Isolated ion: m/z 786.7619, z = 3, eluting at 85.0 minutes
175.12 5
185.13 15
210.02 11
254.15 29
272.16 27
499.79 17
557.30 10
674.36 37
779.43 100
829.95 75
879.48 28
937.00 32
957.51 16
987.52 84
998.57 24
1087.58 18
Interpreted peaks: 175.12 is y1, 185.13 is b2, 254.15 is b3-H2O, 272.16 is b3, 499.79 is y8++, 557.30 is y9++, 674.36 is y11++, 779.43 is y13++, 829.95 is y14++, 879.48 is y15++, 937.00 is y16++, 987.52 is y17++, 998.57 is y8, 1087.58 is y19++
Top hit: IASITDVTPIPHN(deam)GC(cam)RPPKKR
Posterior probability: 98%
PTMs: deamidation on N13 and carbamidomethylation on C15
Calculated monoisotopic mass: 2357.2638 Da
Error: +0.0 ppm
Backbone bonds with an ion: 11 of 20
Protein match: Small ribosomal subunit protein uS11 (rpsK, P59374)
Protein's organism: Pseudomonas putida

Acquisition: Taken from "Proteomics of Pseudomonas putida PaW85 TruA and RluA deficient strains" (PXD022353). Sample origin: Pseudomonas putida KT2440. Sample conditions: strain: PaW85 (KT2440 isogenic); material: whole cells; genotype: truA deletion; medium: M9 glucose + casamino acids; time: mid-log phase. Proteolysis: trypsin. Acquisition was done on LTQ Orbitrap XL.